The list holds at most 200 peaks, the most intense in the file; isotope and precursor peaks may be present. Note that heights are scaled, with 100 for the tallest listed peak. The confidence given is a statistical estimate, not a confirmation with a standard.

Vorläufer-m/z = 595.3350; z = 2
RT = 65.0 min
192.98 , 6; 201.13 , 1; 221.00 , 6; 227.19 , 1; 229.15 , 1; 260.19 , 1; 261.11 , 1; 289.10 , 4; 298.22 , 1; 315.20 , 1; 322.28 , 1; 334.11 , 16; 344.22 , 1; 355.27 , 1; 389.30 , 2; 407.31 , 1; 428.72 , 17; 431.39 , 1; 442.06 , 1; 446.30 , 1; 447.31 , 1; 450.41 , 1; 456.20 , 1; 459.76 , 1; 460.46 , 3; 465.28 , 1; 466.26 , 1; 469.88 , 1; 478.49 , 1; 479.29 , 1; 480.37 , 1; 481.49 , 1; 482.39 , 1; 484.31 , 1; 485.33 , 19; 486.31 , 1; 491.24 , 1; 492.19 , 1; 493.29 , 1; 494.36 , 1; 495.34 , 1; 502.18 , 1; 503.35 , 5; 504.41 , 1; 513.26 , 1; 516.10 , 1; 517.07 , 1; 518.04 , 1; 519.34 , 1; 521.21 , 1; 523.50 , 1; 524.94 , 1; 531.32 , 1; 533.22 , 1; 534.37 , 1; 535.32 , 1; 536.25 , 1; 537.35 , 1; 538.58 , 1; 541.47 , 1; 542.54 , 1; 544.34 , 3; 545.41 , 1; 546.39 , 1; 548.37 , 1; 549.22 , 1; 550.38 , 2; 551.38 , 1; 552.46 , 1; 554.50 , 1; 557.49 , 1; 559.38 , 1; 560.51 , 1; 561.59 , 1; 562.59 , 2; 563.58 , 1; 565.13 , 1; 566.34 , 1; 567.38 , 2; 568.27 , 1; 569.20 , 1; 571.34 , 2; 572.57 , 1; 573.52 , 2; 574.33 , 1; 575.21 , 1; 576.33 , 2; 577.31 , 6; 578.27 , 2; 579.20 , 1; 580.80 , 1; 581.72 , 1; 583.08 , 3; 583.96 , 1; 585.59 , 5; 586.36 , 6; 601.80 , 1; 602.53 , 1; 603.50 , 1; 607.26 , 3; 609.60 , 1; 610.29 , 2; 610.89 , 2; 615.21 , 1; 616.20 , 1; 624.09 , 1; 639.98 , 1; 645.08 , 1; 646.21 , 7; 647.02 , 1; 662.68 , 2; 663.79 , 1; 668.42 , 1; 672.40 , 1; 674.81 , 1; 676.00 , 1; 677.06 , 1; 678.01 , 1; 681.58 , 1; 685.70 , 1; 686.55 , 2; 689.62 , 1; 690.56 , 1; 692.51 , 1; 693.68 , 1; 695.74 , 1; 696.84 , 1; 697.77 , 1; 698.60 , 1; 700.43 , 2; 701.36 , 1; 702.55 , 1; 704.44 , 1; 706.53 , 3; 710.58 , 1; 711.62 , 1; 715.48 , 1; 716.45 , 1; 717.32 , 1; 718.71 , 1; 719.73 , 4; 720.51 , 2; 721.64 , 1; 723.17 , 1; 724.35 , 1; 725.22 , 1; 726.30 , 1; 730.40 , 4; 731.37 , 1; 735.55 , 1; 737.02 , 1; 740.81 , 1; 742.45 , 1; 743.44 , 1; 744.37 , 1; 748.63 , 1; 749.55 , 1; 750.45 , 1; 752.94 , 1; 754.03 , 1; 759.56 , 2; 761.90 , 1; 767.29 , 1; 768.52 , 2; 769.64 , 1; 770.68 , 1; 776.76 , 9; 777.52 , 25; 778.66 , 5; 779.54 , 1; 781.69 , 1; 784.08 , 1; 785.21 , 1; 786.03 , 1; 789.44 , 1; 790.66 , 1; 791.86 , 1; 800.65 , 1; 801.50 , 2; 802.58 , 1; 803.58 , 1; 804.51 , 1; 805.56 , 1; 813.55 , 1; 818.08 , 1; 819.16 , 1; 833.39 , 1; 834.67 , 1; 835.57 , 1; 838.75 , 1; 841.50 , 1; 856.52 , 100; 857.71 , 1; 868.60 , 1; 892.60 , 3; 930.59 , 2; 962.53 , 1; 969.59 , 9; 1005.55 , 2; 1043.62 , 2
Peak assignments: a2 (192.98) | b2 (221.00) | b3 (334.11) | y7(2+) (428.72) | y4 (460.46) | y8(2+) (485.33) | b5 (544.34) | b5 iso1 (545.41) | prec-18(2+) (586.36) | b6 (730.40) | b6 iso1 (731.37) | y6 (759.56) | b7 (801.50) | b7 iso1 (802.58) | y7 (856.52) | y7 iso1 (857.71) | y8 (969.59) | b9 (1043.62)
Peptide matches:
1. GYLPLWAEIK: confident
Elemental formula: C59H88N12O14
Error: +1.0 ppm
Matched intensity: 44%
Bond coverage: 7 of 9
Measured neutral mass: 1188.655 Da

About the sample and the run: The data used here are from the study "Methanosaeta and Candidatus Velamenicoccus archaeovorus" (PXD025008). Conditions of this sample: run type: fraction series; organism: Methanosaeta and Candidatus Velamenicoccus archaeovorus (enrichment culture); material: cells; medium: methanogenic medium with limonene as carbon source; fraction: gel slice 10. Proteins were proteolysed with trypsin. Fragmentation by CID; spectra measured on LTQ Orbitrap Velos. Fragment tolerance: 0.5 m/z.